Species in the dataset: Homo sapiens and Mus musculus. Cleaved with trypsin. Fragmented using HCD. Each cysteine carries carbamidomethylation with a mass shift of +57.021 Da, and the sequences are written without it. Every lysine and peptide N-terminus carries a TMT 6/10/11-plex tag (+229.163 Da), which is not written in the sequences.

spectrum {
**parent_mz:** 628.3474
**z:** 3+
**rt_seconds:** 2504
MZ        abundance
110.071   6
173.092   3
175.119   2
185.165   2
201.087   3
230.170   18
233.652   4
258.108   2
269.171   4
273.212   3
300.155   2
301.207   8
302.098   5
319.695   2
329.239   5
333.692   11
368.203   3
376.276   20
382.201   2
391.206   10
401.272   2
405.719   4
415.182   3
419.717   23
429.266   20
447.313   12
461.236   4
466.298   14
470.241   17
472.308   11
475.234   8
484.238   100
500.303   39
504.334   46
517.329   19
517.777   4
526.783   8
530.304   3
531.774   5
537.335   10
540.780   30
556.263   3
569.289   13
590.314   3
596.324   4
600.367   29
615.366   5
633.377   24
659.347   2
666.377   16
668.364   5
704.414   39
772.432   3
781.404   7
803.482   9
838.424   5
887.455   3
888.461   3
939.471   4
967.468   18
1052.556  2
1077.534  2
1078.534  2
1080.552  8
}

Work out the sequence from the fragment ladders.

At charge 3+, a precursor m/z of 628.3474 gives a neutral mass of 1882.020 Da.

y fragments, read from the C-terminus, starting with one water and one proton (19.018):
y1 376.276: +357.258 = K(+229.16)
y2 447.313: +71.037 = A
y3 504.334: +57.021 = G
y4 633.377: +129.043 = E
y5 704.414: +71.037 = A
y6 803.482: +99.068 = V
The last y ion falls 1079.55 short of MH+, which corresponds to an unread stretch

Starting from a proton (1.007), the b series reads from the N-terminus:
b1 329.239: +328.232 = V with the terminal +229.16
b2 466.298: +137.059 = H
b3 537.335: +71.037 = A
b4 666.377: +129.042 = E
b5 781.404: +115.027 = tentatively D
b6 838.424: +57.020 = G
b7 967.468: +129.044 = E
b8 1080.552: +113.084 = L/I

From these steps alone: VHAE<115.027>GELVAEGAK. Read L as L or I.

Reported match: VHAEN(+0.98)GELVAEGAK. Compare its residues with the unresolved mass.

115.027 = N(+0.98) (calculated 115.027)
The whole peptide comes to 1882.020 Da, against 1882.020 measured.

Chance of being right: 0.99
Matched peaks: imm H at 110.071; internal AE-CO at 173.092; internal AE at 201.087; whole tag at 230.170; b2^2+ at 233.652; internal AEG at 258.108; b3^2+ at 269.171; internal GEL at 300.155; internal EN(+0.98)G at 302.098; b1 at 329.239; b4^2+ at 333.692; y1 at 376.276; b5-H2O^2+ at 382.201; b5^2+ at 391.206; internal N(+0.98)GEL at 415.182; b6^2+ at 419.717; y2 at 447.313; b2 at 466.298; b7-H2O^2+ at 475.234; b7^2+ at 484.238; y3 at 504.334; b8-H2O^2+ at 531.774; b3 at 537.335; b8^2+ at 540.780; b9^2+ at 590.314; y4-H2O at 615.366; y4 at 633.377; b4 at 666.377; y5 at 704.414; b5 at 781.404; y6 at 803.482; b6 at 838.424; a7 at 939.471; b7 at 967.468; a8 at 1052.556; b8 at 1080.552